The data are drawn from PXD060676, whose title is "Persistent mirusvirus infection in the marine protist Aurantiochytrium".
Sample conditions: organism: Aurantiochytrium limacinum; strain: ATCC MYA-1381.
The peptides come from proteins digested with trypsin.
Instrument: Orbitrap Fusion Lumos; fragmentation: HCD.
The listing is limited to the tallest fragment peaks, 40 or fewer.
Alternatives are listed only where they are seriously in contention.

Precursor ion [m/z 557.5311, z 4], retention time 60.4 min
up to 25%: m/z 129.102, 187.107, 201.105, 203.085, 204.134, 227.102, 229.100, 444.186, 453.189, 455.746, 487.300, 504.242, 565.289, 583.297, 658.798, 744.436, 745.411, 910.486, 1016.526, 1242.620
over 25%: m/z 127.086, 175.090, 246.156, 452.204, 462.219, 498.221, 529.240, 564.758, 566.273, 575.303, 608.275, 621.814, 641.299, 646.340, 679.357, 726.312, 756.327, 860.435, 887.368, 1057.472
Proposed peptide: QFGHIILTTSAGIMDHEEAR as its M+1 isotope
Certainty: almost certain
Modified residues: none | Formula: C96H152N28O31S | Monoisotopic mass: 2225.0899 Da | Intensity explained: 42% | Bonds covered: 10 of 19 | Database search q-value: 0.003 | Measured neutral mass: 2226.095 Da (M+1 peak)
Peak identities:
m/z 246.156: y2
m/z 504.242: y4
m/z 641.299: y5
m/z 756.327: y6
m/z 887.368: y7
m/z 444.186: y7 2+
m/z 1057.472: y9
m/z 529.240: y9 2+
m/z 564.758: y10 2+
m/z 608.275: y11 2+
m/z 658.798: y12 2+
m/z 583.297: b5
m/z 452.204: b4-H2O
m/z 453.189: b4-NH3
m/z 565.289: b5-H2O
m/z 566.273: b5-NH3
m/z 679.357: b6-NH3